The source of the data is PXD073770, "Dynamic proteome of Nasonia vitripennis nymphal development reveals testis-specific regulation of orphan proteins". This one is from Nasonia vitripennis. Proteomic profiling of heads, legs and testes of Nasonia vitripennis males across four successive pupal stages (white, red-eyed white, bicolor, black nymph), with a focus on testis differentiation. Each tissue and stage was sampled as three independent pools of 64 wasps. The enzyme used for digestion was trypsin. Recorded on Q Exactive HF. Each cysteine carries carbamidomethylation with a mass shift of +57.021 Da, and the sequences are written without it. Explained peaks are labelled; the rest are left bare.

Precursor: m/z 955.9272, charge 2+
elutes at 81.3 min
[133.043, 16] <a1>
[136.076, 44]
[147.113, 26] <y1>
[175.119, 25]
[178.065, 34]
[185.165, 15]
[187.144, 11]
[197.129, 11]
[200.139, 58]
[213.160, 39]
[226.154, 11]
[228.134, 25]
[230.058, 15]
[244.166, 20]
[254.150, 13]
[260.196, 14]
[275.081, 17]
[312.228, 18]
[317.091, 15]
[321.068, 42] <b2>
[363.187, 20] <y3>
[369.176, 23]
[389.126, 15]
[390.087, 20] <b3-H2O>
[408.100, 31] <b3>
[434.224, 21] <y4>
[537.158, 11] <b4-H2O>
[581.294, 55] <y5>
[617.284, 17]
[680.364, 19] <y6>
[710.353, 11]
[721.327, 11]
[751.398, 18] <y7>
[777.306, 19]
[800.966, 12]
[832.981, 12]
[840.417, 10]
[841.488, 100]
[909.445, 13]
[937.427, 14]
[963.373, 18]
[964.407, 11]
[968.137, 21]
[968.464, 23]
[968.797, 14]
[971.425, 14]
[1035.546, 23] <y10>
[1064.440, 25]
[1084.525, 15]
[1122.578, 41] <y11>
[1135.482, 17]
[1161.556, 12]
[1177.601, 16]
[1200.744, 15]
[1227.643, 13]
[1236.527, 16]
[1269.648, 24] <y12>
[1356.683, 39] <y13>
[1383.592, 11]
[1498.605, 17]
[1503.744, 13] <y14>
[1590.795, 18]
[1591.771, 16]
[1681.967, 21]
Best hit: CCSFSFSGNLAVFATDK, 0.99
Modified residues: only the fixed ones | Formula: C83H123N21O27S2 | Calculated mass: 1909.8339 Da | Cleavages seen: 12 of 16 | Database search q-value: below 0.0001 | Protein's organism: Nasonia vitripennis | Observed mass: 1909.840 Da